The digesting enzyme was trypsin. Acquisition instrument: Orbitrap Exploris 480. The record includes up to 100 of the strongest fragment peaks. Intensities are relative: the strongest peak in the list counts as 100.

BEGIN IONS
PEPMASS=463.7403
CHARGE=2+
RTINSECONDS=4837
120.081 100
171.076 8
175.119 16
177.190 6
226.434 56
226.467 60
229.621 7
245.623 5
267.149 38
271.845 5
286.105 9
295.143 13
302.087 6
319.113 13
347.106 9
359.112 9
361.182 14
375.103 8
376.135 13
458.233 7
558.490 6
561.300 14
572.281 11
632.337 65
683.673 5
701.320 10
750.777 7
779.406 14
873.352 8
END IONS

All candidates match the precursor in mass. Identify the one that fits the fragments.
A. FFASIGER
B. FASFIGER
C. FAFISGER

Option A. Matched b and y ions per candidate: 6 for A, 3 for B and 4 for C.

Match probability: 99%
Fragment annotation:
y1+	175.12
y3+	361.18
y5+	561.30
y6+	632.34
y7+	779.41
b2+	295.14
a2+	267.15
imm(F)	120.08